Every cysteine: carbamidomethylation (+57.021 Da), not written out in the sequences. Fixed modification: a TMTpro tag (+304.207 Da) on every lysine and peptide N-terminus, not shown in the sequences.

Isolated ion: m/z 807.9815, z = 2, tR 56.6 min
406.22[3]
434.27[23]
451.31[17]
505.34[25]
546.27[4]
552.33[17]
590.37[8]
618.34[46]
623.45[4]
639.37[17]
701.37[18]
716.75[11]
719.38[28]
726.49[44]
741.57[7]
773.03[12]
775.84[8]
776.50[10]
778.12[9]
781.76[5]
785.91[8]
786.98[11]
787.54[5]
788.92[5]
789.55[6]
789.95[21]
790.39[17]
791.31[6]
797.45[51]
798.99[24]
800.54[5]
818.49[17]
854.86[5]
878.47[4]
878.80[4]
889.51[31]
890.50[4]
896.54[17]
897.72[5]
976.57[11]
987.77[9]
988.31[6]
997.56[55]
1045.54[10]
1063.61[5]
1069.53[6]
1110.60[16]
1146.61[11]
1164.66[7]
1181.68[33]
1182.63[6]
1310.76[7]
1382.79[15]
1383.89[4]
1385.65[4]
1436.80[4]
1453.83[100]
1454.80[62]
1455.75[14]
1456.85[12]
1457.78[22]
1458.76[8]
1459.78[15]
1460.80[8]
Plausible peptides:
- EAITVASSTK - 99%
Modifications: only the fixed ones
Formula: C58[13C]14H125N13[15N]4O23
Monoisotopic mass: 1613.9485 Da
Precursor error: -0.1 ppm
Cleavages seen: 9 of 9
Ions assigned: {"997.56": "y7", "797.45": "y5", "618.34": "b3", "726.49": "y4", "1181.68": "y9", "889.51": "b6", "719.38": "b4", "505.34": "b2", "798.99": "parent-18(2+)", "434.27": "b1", "701.37": "b4-18", "552.33": "y2", "639.37": "y3", "896.54": "y6", "451.31": "y1", "818.49": "b5", "1110.60": "y8", "1146.61": "b9-18", "976.57": "b7", "1045.54": "b8-18", "590.37": "a3", "1182.63": "y9 iso1", "897.72": "y6 iso1", "800.54": "b5-18", "1063.61": "b8", "890.50": "b6 iso1", "878.47": "y6-18", "406.22": "a1"}

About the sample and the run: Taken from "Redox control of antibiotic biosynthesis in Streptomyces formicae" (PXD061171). The sample was taken from Streptomyces formicae. Enzyme used for proteolysis: trypsin. Instrument: Orbitrap Eclipse; fragmentation: CID. Fragment tolerance: 0.5 m/z.